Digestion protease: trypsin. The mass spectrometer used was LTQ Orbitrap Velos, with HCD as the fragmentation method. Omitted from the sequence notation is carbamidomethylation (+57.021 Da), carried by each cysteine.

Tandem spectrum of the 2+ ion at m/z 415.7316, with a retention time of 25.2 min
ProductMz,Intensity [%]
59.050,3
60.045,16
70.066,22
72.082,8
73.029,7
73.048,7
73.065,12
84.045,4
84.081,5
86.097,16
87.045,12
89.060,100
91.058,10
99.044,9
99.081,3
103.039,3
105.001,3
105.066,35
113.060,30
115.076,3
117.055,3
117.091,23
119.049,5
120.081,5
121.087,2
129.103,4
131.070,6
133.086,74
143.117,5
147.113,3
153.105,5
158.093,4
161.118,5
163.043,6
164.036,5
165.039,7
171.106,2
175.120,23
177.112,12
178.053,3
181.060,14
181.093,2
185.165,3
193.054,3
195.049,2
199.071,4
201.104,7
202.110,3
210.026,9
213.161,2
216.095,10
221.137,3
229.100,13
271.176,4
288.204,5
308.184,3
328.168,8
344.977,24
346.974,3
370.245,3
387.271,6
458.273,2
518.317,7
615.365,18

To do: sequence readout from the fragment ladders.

For the precursor at m/z 415.7316 in charge state 2+, the neutral mass is 829.449 Da.

y series, C-terminal end first, starting from the mass of water plus a proton (19.018):
y1 175.120: +156.102 = R
y2 288.204: +113.084 = L/I
y3 387.271: +99.067 = V
y4 518.317: +131.046 = M
y5 615.365: +97.048 = P
How far from the last y ion to MH+? 215.09 = a gap (could be N + T, or Q + S, in either order)

Reading, N- to C-terminus: <gap 215.09>PMVLR (unresolved stretches are given as masses). Mass does not tell L from I, so L stands for either.

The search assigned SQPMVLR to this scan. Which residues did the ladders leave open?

Gap 215.09 -> SQ (215.091)
The peptide's calculated mass is 829.448 Da.

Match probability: 98%
Peak labels: 60.045 is a(1) | 70.066 is imm(P) | 72.082 is imm(V) | 84.045 is imm(Q-NH3) | 86.097 is imm(L/I) | 158.093 is y(1)-NH3 | 175.120 is y(1) | 199.071 is b(2)-NH3 | 216.095 is b(2) | 271.176 is y(2)-NH3 | 288.204 is y(2) | 308.184 is y(5)++ | 328.168 is int(PMV) | 370.245 is y(3)-NH3 | 387.271 is y(3) | 518.317 is y(4) | 615.365 is y(5)